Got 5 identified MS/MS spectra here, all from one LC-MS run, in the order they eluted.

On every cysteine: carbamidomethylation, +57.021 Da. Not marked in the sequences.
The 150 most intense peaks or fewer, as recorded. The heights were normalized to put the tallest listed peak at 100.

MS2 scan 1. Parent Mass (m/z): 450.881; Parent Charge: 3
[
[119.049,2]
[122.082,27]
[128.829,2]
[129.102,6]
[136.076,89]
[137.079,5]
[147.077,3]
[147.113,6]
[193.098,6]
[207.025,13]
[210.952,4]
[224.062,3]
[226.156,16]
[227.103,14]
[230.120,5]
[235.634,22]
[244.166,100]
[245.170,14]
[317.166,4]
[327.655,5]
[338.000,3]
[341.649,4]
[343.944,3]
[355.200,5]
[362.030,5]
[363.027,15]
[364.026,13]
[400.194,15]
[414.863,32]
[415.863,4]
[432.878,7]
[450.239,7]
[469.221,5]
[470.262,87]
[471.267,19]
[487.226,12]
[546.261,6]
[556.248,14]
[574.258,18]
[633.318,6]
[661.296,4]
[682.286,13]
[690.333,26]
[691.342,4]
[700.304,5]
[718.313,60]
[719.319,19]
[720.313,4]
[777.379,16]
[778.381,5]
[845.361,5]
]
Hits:
#1 GRGESSSGYPEPK (prob. 0.99)
Source protein: E3 ubiquitin-protein ligase Praja-1 (PJA1, Q8NG27) | Taxon: Homo sapiens | Neutral mass: 1349.621 Da
Fragment ions:
147.11	y1
244.17	y2
470.26	y4
235.63	y4(2+)
633.32	y5
317.17	y5(2+)
777.38	y7
400.19	b4
487.23	b5
574.26	b6
661.30	b7
718.31	b8
129.10	y1-H2O
226.16	y2-H2O
355.20	y3-H2O
469.22	b5-H2O
556.25	b6-H2O
700.30	b8-H2O
546.26	a6
227.10	int(PE)
136.08	Y immonium
137.08	Y immonium 13C
245.17	y2 13C
471.27	y4 13C
719.32	b8 13C
778.38	y7 13C

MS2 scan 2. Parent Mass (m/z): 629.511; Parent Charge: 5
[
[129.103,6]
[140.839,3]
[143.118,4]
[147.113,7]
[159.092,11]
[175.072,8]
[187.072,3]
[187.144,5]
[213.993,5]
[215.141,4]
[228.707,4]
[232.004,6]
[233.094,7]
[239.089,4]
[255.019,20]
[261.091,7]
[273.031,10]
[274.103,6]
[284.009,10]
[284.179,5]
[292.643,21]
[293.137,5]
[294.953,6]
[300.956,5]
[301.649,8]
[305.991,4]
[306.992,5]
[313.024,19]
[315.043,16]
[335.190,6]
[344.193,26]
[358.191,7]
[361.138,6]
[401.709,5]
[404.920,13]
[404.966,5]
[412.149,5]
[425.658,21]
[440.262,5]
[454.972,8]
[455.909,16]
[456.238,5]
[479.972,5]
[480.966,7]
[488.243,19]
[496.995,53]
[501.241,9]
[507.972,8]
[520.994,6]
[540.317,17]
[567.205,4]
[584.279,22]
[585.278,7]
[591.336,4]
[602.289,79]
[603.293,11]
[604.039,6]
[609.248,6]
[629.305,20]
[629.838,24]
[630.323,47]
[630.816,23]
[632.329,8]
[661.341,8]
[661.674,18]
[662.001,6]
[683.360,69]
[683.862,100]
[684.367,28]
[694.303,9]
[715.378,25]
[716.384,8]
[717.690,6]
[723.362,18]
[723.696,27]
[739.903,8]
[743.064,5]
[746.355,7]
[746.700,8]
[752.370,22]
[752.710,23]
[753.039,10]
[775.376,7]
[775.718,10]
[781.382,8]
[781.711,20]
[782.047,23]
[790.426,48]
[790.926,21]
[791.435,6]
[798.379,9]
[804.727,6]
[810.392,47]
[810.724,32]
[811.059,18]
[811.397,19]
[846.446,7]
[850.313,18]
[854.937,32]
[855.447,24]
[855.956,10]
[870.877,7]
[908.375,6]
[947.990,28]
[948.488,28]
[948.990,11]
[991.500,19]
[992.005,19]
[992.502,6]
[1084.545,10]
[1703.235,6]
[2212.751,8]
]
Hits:
#1 SREQTLSSSGESWETLPGKEEREPPQAK (prob. 0.99)
Source protein: E3 ubiquitin-protein ligase Praja-1 (PJA1, Q8NG27) | Taxon: Homo sapiens | Neutral mass: 3142.519 Da
Fragment ions:
147.11	y1
540.32	y5
683.36	y12(2+)
455.91	y12(3+)
739.90	y13(2+)
790.43	y14(2+)
854.94	y15(2+)
947.99	y16(2+)
632.33	y16(3+)
991.50	y17(2+)
661.34	y17(3+)
1084.55	y19(2+)
723.36	y19(3+)
752.37	y20(3+)
781.38	y21(3+)
810.39	y22(3+)
501.24	b4
602.29	b5
301.65	b5(2+)
715.38	b6
358.19	b6(2+)
401.71	b7(2+)
129.10	y1-H2O
846.45	y15-NH3(2+)
584.28	b5-H2O
292.64	b5-H2O(2+)
293.14	b5-NH3(2+)
175.07	int(SS)
187.07	int(GE)
187.14	int(TL-CO)
215.14	int(TL)
274.10	int(SGE)
361.14	int(SSGE)
159.09	W immonium
456.24	y12(3+) 13C
585.28	b5-H2O 13C
603.29	b5 13C
661.67	y17(3+) 13C
683.86	y12(2+) 13C
684.37	y12(2+) 13C2
716.38	b6 13C
723.70	y19(3+) 13C
752.71	y20(3+) 13C
753.04	y20(3+) 13C2
781.71	y21(3+) 13C
782.05	y21(3+) 13C2
790.93	y14(2+) 13C
810.72	y22(3+) 13C
811.06	y22(3+) 13C2
811.40	y22(3+) 13C3
948.49	y16(2+) 13C
948.99	y16(2+) 13C2
992.01	y17(2+) 13C
992.50	y17(2+) 13C2

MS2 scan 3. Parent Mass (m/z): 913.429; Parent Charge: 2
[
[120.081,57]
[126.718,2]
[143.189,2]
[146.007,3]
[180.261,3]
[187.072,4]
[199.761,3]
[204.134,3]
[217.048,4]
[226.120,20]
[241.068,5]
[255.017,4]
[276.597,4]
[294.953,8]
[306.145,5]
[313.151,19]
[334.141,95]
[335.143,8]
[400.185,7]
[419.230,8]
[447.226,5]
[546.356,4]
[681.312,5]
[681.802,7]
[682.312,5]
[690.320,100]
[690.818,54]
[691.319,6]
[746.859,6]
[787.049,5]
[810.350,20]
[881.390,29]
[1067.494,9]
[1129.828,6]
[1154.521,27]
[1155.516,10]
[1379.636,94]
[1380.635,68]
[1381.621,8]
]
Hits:
#1 ADFLPQSSVASQ(deam)SSSEGK (prob. 0.90)
Source protein: E3 ubiquitin-protein ligase Praja-1 (PJA1, Q8NG27) | Taxon: Homo sapiens | Neutral mass: 1824.843 Da
Fragment ions:
204.13	y2
810.35	y8
881.39	y9
1067.49	y11
1154.52	y12
1379.64	y14
690.32	y14(2+)
746.86	y15(2+)
187.07	b2
334.14	b3
447.23	b4
681.31	y14-H2O(2+)
681.80	y14-NH3(2+)
306.15	a3
419.23	a4
226.12	int(PQ)
313.15	int(PQS)
400.19	int(PQSS)
120.08	F immonium
335.14	b3 13C
690.82	y14(2+) 13C
691.32	y14(2+) 13C2
1155.52	y12 13C
1380.64	y14 13C

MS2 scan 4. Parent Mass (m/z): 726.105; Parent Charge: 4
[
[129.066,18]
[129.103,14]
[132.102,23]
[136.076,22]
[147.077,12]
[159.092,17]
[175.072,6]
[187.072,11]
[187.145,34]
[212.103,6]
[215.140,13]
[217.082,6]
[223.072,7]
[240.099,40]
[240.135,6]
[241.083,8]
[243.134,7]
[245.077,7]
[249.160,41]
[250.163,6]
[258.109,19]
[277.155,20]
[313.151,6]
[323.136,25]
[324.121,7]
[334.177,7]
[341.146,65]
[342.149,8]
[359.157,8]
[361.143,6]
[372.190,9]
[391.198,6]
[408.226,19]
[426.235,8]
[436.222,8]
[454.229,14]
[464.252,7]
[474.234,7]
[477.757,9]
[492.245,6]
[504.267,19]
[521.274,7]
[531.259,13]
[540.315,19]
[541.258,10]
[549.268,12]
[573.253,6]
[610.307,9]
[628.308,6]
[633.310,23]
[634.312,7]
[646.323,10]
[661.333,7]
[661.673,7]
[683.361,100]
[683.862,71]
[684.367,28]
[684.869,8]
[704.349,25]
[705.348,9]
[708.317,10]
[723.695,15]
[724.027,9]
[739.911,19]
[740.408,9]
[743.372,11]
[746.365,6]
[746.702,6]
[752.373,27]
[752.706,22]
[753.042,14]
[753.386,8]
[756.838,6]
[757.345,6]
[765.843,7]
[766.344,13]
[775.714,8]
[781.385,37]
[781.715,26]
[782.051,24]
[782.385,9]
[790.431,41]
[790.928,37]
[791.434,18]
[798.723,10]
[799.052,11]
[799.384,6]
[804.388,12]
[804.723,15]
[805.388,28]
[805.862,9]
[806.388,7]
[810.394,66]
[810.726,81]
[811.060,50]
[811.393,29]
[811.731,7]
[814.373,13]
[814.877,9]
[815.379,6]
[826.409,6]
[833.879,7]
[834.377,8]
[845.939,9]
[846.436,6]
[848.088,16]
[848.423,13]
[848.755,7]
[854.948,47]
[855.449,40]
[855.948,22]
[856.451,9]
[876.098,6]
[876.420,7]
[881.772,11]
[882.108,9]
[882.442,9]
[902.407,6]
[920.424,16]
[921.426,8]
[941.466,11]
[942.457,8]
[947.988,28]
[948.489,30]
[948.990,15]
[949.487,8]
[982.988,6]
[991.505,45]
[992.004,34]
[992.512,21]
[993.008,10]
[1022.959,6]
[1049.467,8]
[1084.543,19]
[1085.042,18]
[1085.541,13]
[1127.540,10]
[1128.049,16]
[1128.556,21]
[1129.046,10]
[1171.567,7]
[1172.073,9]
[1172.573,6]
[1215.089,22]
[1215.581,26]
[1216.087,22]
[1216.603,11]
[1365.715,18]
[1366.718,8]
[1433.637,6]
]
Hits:
#1 EQTLSSSGESWETLPGKEEREPPQAK selected as M+1 (prob. 0.90)
Source protein: E3 ubiquitin-protein ligase Praja-1 (PJA1, Q8NG27) | Taxon: Homo sapiens | Neutral mass: 2900.391 Da (M+1 peak)
Fragment ions:
540.32	y5
477.76	y8(2+)
1365.72	y12
683.36	y12(2+)
739.91	y13(2+)
790.43	y14(2+)
854.95	y15(2+)
947.99	y16(2+)
991.51	y17(2+)
661.33	y17(3+)
704.35	y18(3+)
1084.54	y19(2+)
1128.05	y20(2+)
752.37	y20(3+)
1171.57	y21(2+)
781.39	y21(3+)
1215.09	y22(2+)
810.39	y22(3+)
848.09	y23(3+)
881.77	y24(3+)
258.11	b2
359.16	b3
129.10	y1-H2O
426.24	y4-NH3
845.94	y15-H2O(2+)
240.10	b2-H2O
241.08	b2-NH3
341.15	b3-H2O
454.23	b4-H2O
541.26	b5-H2O
147.08	int(SS-CO)
175.07	int(SS)
187.07	int(GE)
187.15	int(TL-CO)
215.14	int(TL)
217.08	int(ES)
159.09	W immonium
342.15	b3-H2O 13C
683.86	y12(2+) 13C
684.37	y12(2+) 13C2
684.87	y12(2+) 13C3
740.41	y13(2+) 13C
752.71	y20(3+) 13C
753.04	y20(3+) 13C2
781.72	y21(3+) 13C
782.05	y21(3+) 13C2
782.39	y21(3+) 13C3
790.93	y14(2+) 13C
791.43	y14(2+) 13C2
810.73	y22(3+) 13C
811.06	y22(3+) 13C2
811.39	y22(3+) 13C3
846.44	y15-H2O(2+) 13C
848.42	y23(3+) 13C
848.76	y23(3+) 13C2
855.45	y15(2+) 13C
855.95	y15(2+) 13C2
856.45	y15(2+) 13C3
882.11	y24(3+) 13C
882.44	y24(3+) 13C2
948.49	y16(2+) 13C
948.99	y16(2+) 13C2
949.49	y16(2+) 13C3
992.00	y17(2+) 13C
992.51	y17(2+) 13C2
993.01	y17(2+) 13C3
1085.04	y19(2+) 13C
1085.54	y19(2+) 13C2
1128.56	y20(2+) 13C
1172.07	y21(2+) 13C
1172.57	y21(2+) 13C2
1215.58	y22(2+) 13C
1216.09	y22(2+) 13C2
1366.72	y12 13C

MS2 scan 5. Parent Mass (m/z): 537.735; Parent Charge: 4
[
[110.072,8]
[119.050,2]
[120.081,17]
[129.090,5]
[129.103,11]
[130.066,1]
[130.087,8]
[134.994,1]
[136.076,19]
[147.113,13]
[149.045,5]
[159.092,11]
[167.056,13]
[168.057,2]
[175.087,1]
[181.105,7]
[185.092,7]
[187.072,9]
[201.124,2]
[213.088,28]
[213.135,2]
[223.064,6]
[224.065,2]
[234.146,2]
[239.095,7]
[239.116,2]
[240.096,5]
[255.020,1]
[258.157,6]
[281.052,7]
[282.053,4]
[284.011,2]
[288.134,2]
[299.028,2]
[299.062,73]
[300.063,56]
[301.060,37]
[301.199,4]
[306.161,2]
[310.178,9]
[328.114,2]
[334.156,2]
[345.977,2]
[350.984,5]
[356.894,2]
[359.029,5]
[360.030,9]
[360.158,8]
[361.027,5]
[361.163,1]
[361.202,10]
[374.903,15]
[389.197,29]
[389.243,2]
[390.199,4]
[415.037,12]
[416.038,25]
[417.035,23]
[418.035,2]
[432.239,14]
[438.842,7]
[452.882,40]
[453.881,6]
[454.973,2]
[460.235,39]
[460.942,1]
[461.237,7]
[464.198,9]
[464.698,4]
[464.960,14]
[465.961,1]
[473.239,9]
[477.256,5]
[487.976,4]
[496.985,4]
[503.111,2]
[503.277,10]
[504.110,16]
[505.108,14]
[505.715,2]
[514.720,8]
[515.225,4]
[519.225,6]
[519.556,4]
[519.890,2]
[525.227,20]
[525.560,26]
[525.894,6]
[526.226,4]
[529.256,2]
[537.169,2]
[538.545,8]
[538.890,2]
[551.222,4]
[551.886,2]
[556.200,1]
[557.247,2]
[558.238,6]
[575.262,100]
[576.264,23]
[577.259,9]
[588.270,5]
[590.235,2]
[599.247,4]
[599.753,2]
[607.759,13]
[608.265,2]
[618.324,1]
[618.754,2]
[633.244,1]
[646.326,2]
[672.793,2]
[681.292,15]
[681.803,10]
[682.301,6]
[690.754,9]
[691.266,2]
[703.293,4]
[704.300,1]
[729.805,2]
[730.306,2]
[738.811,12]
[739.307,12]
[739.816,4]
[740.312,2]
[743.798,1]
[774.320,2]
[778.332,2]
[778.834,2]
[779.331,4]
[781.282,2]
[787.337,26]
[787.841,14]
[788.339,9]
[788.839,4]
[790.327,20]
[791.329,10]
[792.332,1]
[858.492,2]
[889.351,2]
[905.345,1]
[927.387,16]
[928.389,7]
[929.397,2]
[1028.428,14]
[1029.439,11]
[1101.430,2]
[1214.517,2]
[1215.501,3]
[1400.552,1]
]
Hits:
#1 RTMADPDFWTHSDDYYK (prob. 0.99)
Source protein: E3 ubiquitin-protein ligase Praja-1 (PJA1, Q8NG27) | Taxon: Homo sapiens | Neutral mass: 2146.911 Da
Fragment ions:
147.11	y1
310.18	y2
473.24	y3
588.27	y4
703.29	y5
790.33	y6
927.39	y7
464.20	y7(2+)
1028.43	y8
514.72	y8(2+)
1214.52	y9
607.76	y9(2+)
681.29	y10(2+)
738.81	y11(2+)
525.23	y12(3+)
258.16	b2
389.20	b3
460.24	b4
575.26	b5
288.13	b5(2+)
787.34	b7
129.10	y1-H2O
130.09	y1-NH3
505.72	y8-H2O(2+)
599.25	y9-NH3(2+)
729.81	y11-H2O(2+)
778.33	y12-H2O(2+)
557.25	b5-H2O
558.24	b5-NH3
361.20	a3
432.24	a4
185.09	int(DP-CO)
187.07	int(AD)
213.09	int(DP)
239.12	int(TH)
306.16	int(FW-CO)
328.11	int(DPD)
334.16	int(FW)
360.16	int(PDF)
110.07	H immonium
120.08	F immonium
136.08	Y immonium
159.09	W immonium
361.16	int(PDF) 13C
390.20	b3 13C
461.24	b4 13C
464.70	y7(2+) 13C
515.23	y8(2+) 13C
525.56	y12(3+) 13C
525.89	y12(3+) 13C2
526.23	y12(3+) 13C3
576.26	b5 13C
599.75	y9-NH3(2+) 13C
608.27	y9(2+) 13C
704.30	y5 13C
730.31	y11-H2O(2+) 13C
739.31	y11(2+) 13C
739.82	y11(2+) 13C2
740.31	y11(2+) 13C3
778.83	y12-H2O(2+) 13C
779.33	y12-H2O(2+) 13C2
788.34	b7 13C
791.33	y6 13C
792.33	y6 13C2
928.39	y7 13C
929.40	y7 13C2
1029.44	y8 13C

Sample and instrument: The sample analysed here came from Homo sapiens. Peptides were generated by digestion with trypsin. Fragment ions were generated by HCD.